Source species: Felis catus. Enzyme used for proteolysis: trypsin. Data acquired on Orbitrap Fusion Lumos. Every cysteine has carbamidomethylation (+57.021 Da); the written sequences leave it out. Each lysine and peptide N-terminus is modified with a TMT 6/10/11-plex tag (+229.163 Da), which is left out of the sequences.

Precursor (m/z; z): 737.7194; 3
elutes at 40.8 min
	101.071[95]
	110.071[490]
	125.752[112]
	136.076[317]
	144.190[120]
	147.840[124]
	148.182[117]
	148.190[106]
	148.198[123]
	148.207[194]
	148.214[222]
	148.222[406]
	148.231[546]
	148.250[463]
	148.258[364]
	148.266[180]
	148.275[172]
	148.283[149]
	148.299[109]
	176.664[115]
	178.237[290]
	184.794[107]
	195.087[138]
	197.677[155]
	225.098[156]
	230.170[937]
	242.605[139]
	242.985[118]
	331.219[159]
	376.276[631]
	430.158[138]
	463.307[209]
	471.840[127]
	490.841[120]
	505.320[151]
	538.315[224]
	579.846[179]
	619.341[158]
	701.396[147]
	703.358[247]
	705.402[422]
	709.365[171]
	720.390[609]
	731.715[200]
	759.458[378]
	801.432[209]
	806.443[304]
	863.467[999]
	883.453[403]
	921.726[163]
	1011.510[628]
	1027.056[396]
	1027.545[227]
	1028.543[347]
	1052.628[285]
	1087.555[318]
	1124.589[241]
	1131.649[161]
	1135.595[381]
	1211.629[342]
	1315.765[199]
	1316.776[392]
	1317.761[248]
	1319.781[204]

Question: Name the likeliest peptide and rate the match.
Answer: FNQTYQLSHGTAEEK [0.99]

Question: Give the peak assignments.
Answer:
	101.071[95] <Q immonium>
	110.071[490] <H immonium>
	125.752[112] <n/a>
	136.076[317] <Y immonium>
	144.190[120] <n/a>
	147.840[124] <n/a>
	148.182[117] <n/a>
	148.190[106] <n/a>
	148.198[123] <n/a>
	148.207[194] <n/a>
	148.214[222] <n/a>
	148.222[406] <n/a>
	148.231[546] <n/a>
	148.250[463] <n/a>
	148.258[364] <n/a>
	148.266[180] <n/a>
	148.275[172] <n/a>
	148.283[149] <n/a>
	148.299[109] <n/a>
	176.664[115] <n/a>
	178.237[290] <n/a>
	184.794[107] <n/a>
	195.087[138] <n/a>
	197.677[155] <n/a>
	225.098[156] <n/a>
	230.170[937] <whole tag>
	242.605[139] <n/a>
	242.985[118] <n/a>
	331.219[159] <n/a>
	376.276[631] <y1+>
	430.158[138] <n/a>
	463.307[209] <n/a>
	471.840[127] <n/a>
	490.841[120] <n/a>
	505.320[151] <y2+>
	538.315[224] <n/a>
	579.846[179] <n/a>
	619.341[158] <b3+>
	701.396[147] <n/a>
	703.358[247] <b10++>
	705.402[422] <y4+>
	709.365[171] <n/a>
	720.390[609] <b4+>
	731.715[200] <parent-H2O+++>
	759.458[378] <n/a>
	801.432[209] <n/a>
	806.443[304] <y5+>
	863.467[999] <y6+>
	883.453[403] <b5+>
	921.726[163] <n/a>
	1011.510[628] <b6+>
	1027.056[396] <n/a>
	1027.545[227] <n/a>
	1028.543[347] <n/a>
	1052.628[285] <n/a>
	1087.555[318] <y8+>
	1124.589[241] <b7+>
	1131.649[161] <n/a>
	1135.595[381] <n/a>
	1211.629[342] <b8+>
	1315.765[199] <n/a>
	1316.776[392] <n/a>
	1317.761[248] <n/a>
	1319.781[204] <n/a>

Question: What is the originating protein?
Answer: Tubulin--tyrosine ligase-like protein 12 SET-like domain-containing protein (TTLL12, A0ABI7ZRJ5), residues 174 to 188.

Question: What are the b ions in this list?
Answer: b3, b4, b5, b6, b7, b8 and b10.

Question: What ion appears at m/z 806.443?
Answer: The peak at m/z 806.443 is the ion y5+, which here means the last 5 residues (TAEEK), charge 1+.

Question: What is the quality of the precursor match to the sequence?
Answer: The calculated value is m/z 737.7197, and the resulting error is -0.4 ppm.